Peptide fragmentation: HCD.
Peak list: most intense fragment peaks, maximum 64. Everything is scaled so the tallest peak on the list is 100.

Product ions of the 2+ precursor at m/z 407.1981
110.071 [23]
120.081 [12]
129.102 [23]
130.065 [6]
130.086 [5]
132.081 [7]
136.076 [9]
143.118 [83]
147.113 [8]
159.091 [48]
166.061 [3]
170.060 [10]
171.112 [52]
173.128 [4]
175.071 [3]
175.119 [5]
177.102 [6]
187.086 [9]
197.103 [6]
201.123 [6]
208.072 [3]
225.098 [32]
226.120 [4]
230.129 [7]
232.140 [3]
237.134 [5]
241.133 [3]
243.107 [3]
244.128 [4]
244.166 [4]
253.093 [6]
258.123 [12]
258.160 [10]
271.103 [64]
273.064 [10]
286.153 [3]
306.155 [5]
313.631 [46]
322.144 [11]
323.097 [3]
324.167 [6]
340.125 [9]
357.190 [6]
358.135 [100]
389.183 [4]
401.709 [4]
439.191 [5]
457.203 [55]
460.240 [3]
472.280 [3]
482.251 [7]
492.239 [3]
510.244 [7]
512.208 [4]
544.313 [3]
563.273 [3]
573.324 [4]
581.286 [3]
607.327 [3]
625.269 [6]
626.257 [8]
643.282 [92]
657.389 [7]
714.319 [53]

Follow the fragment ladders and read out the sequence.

With m/z 407.1981 and charge 2+, the precursor has a neutral mass of 812.382 Da.

Series: y; read from: C-terminus; start: water plus a proton (19.018):
y2 271.103: +252.085 = maybe D + H; order not shown
y3 358.135: +87.032 = S
y4 457.203: +99.068 = V
y5 643.282: +186.079 = W
y6 714.319: +71.037 = A
From the final y ion to the full peptide (MH+): 99.07 = V

b series, read from the N-terminus, starting from a proton (1.007):
b2 171.112: +170.105 = maybe A + V, or G + L/I; order not shown
b3 357.190: +186.078 = W

These singly charged ions give only part of the sequence: VAWVS<252.085>.

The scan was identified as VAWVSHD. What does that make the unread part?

- HD: calculated 252.086, observed 252.085
Calculated mass 812.382 Da; observed 812.382 Da.

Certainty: very strong, 99%
Assigned peaks: y2 (271.10); y3 (358.14); y4 (457.20); y5 (643.28); y5^2 (322.14); y6 (714.32); b2 (171.11); b3 (357.19); y2-H2O (253.09); y3-H2O (340.13); y4-H2O (439.19); y5-H2O (625.27); a2 (143.12); int SH-CO (197.10); int SH (225.10); int AW-CO (230.13); int AW (258.12); int WV-CO (258.16); int WV (286.15); int VSH-H2O (306.16); int VSH (324.17); int WVSH (510.24); immonium H (110.07); immonium W (159.09)